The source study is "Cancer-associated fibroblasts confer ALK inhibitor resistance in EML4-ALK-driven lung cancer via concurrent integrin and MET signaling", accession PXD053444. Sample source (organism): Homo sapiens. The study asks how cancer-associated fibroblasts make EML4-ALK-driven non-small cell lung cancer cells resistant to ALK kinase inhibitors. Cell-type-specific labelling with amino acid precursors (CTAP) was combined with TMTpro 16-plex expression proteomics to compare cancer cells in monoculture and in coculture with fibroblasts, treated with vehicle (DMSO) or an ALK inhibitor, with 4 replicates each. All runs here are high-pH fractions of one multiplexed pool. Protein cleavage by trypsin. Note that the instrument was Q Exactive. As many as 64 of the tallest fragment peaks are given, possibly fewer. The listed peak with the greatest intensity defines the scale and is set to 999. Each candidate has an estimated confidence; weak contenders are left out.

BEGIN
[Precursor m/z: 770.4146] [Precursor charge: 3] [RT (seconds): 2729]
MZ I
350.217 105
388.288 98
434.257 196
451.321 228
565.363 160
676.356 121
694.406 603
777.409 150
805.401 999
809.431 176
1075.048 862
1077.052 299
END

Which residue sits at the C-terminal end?
Residue: lysine (K).

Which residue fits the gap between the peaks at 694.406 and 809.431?
The two peaks differ by 115.025; this matches aspartate (D), residue mass 115.027.

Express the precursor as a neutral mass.
2308.222 Da, from (m/z − 1.00728) × 3.

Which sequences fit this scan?
1) [+304.2071]-ENQEPLRSLEDENK[+304.2071] (confidence 99%)

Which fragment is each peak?
451.321 = y1, 565.363 = y2, 694.406 = y3, 809.431 = y4, 434.257 = b1, 676.356 = b3, 805.401 = b4, 777.409 = a4

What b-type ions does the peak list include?
b1, b3 and b4.

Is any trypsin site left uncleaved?
1 missed, following R7.

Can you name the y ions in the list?
y1, y2, y3 and y4.

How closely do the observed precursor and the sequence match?
With a calculated m/z of 770.4125, the error comes to +2.8 ppm.